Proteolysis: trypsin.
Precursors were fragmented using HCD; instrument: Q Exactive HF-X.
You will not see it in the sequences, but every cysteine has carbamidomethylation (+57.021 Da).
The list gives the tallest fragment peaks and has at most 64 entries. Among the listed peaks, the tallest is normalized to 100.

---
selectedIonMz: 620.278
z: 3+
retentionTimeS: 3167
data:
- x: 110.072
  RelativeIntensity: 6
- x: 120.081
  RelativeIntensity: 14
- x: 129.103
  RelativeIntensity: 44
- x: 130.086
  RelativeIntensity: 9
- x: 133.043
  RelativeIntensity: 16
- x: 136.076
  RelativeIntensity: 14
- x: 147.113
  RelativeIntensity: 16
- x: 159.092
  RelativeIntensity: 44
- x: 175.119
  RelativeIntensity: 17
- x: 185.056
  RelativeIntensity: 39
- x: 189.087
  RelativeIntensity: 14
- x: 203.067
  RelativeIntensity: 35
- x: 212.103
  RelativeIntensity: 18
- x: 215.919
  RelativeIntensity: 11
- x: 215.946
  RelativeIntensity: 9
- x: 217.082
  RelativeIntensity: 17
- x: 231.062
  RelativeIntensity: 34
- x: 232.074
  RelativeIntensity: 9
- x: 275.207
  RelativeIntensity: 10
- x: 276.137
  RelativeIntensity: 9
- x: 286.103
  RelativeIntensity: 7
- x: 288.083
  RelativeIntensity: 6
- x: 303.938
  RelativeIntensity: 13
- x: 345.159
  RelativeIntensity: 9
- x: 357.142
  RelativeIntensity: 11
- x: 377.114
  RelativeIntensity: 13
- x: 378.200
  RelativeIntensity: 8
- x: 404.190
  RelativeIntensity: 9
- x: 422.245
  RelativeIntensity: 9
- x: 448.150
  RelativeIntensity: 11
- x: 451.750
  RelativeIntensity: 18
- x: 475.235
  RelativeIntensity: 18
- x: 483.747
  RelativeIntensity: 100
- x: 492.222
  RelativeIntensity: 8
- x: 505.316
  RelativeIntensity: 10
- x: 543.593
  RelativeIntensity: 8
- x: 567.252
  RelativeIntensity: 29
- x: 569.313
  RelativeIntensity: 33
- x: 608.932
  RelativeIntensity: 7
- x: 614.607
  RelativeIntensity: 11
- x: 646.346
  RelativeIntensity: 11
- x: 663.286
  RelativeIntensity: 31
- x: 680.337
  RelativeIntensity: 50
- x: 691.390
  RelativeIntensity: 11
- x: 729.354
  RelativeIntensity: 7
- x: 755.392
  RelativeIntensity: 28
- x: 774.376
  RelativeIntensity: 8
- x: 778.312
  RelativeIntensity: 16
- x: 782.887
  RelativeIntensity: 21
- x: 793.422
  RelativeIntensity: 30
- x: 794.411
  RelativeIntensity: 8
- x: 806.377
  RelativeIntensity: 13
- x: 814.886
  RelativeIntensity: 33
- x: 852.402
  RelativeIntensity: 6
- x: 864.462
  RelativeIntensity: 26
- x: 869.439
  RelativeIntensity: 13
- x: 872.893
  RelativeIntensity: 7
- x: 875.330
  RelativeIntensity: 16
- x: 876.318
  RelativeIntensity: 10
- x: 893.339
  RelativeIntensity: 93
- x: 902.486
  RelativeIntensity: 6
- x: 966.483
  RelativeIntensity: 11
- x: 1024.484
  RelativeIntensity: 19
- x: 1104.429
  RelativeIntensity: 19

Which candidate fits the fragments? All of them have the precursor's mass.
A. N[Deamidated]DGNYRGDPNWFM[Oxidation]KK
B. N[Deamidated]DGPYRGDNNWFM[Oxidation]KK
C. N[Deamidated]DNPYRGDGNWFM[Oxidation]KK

N[Deamidated]DGNYRGDPNWFM[Oxidation]KK, option A.

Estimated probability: 95%
Fragment ions:
120.08,immonium F
129.10,y1-H2O
130.09,y1-NH3
136.08,immonium Y
147.11,y1
159.09,immonium W
203.07,a2
212.10,int PN
231.06,b2
275.21,y2
276.14,int M[Oxidation]K
288.08,b3
378.20,y5^2+
422.25,y3
451.75,y7-CH4SO^2+
475.24,y7-NH3^2+
483.75,y7^2+
492.22,int YRGD
505.32,y4-CH4SO
543.59,y13^3+
569.31,y4
614.61,precursor-NH3^3+
691.39,y5-CH4SO
729.35,y11^2+
755.39,y5
778.31,b7
782.89,y13-CH4SO^2+
806.38,y13-NH3^2+
814.89,y13^2+
852.40,y6-NH3
869.44,y6
875.33,b8-H2O
876.32,b8-NH3
893.34,b8
902.49,y7-CH4SO
966.48,y7
1104.43,b10